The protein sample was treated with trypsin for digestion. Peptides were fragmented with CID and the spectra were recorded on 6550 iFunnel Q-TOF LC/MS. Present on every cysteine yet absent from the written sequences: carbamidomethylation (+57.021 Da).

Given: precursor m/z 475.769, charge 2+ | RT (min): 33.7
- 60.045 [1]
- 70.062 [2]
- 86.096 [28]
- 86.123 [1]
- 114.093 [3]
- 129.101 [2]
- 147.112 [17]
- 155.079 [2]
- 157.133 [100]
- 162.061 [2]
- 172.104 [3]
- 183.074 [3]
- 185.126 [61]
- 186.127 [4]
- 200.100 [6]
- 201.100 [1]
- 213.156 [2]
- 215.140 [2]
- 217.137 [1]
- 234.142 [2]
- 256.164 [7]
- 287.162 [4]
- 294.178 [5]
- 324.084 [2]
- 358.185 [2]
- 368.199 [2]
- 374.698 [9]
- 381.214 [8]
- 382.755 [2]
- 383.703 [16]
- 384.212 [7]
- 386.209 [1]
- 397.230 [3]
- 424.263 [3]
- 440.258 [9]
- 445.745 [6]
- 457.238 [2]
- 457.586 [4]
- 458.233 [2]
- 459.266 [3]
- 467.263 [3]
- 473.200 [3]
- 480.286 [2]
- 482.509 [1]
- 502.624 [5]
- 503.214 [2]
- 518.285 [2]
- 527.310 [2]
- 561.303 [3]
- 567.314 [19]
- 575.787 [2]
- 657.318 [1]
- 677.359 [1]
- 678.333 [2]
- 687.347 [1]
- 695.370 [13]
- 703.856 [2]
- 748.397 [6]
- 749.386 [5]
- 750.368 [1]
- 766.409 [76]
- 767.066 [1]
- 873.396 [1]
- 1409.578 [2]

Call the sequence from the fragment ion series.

Precursor at m/z 475.769 and 2+, hence neutral mass 949.523 Da.

y ladder as read from the C-terminus, with water plus a proton (19.018) as the base:
y1 147.112: +128.094 = K
y2 294.178: +147.066 = F
y3 381.214: +87.036 = S
y4 480.286: +99.072 = V
y5 567.314: +87.028 = S
y6 695.370: +128.056 = Q
y7 766.409: +71.039 = A
Delta mass, final y ion to intact peptide (MH+): 184.12 = tentatively A + L/I, order unknown

b ions read from the N-terminal end; the starting point is a proton (1.007):
b2 185.126: +184.119 = tentatively A + L/I, order unknown
b3 256.164: +71.038 = A

Reading, N- to C-terminus: {184.119}AQSVSFK (unresolved stretches are given as masses).

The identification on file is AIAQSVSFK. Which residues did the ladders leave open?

AI weighs 184.121, for the gap of 184.119.
Calculated mass 949.523 Da; observed 949.523 Da.

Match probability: 99%
Marked peaks: 157.133 a2, 766.409 y7, 185.126 b2, 86.096 imm L/I, 567.314 y5, 147.112 y1, 383.703 y7++, 695.370 y6, 374.698 y7-H2O++, 440.258 y8++, 381.214 y3, 256.164 b3, 748.397 y7-H2O, 200.100 int AQ, 749.386 y7-NH3, 294.178 y2, 467.263 precursor-NH3++, 129.101 y1-H2O, 480.286 y4, 678.333 y6-NH3, 677.359 y6-H2O, 60.045 imm S